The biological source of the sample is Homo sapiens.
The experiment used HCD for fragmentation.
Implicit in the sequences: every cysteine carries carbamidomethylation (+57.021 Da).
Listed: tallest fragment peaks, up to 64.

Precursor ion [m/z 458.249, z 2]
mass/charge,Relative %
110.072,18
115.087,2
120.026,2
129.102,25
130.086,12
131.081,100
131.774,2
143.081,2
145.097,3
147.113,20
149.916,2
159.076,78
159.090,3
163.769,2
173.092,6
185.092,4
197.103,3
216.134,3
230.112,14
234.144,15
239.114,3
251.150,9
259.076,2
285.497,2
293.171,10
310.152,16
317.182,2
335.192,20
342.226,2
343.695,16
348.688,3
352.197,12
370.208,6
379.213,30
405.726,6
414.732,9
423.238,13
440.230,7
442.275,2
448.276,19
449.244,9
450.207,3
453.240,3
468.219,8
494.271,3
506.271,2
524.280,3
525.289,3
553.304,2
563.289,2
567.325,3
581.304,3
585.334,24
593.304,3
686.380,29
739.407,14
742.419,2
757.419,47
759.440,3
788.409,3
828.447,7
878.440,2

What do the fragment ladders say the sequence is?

Given a precursor m/z of 458.249 and a charge of 2+, the neutral mass equals 914.483 Da.

The y ions, taken from the C-terminus, build up from water plus a proton (19.018):
y1 147.113: +128.095 = K
y2 234.144: +87.031 = S
y3 335.192: +101.048 = T
y4 448.276: +113.084 = L/I
y5 585.334: +137.058 = H
y6 686.380: +101.046 = T
y7 757.419: +71.039 = A
From the final y ion to the whole peptide (MH+): 158.07 = a gap that could be A + S, or G + T

Beginning at a proton (1.007), read the b ions from the N-terminus:
b2 159.076: +158.069 = a gap that could be A + S, or G + T
b3 230.112: +71.036 = A
b5 468.219: +238.107 = a gap that could be H + T
b6 581.304: +113.085 = L/I
From the last b ion up to MH+ less water: 316.18 = a gap, not read here

Together the steps give (158.069 Da)ATHLTSK, with each open stretch written as its mass. I and L are not distinguished.

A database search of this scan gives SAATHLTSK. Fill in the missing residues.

158.069 Da is SA, whose residues add up to 158.069.
Calculated mass 914.482 Da; observed 914.483 Da.

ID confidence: 0.99
Matched peaks: 110.072 (imm. H) | 115.087 (AA-CO internal) | 129.102 (y1-H2O) | 130.086 (y1-NH3) | 131.081 (a2) | 143.081 (AA internal) | 145.097 (AT-CO internal) | 147.113 (y1) | 159.076 (b2) | 173.092 (AT internal) | 216.134 (y2-H2O) | 230.112 (b3) | 234.144 (y2) | 239.114 (TH internal) | 251.150 (HL internal) | 293.171 (y5²⁺) | 310.152 (ATH internal) | 317.182 (y3-H2O) | 335.192 (y3) | 343.695 (y6²⁺) | 352.197 (THL internal) | 370.208 (y7-H2O²⁺) | 379.213 (y7²⁺) | 405.726 (y8-H2O²⁺) | 414.732 (y8²⁺) | 448.276 (y4) | 449.244 (parent-H2O²⁺) | 450.207 (b5-H2O) | 468.219 (b5) | 563.289 (b6-H2O) | 567.325 (y5-H2O) | 581.304 (b6) | 585.334 (y5) | 686.380 (y6) | 739.407 (y7-H2O) | 757.419 (y7)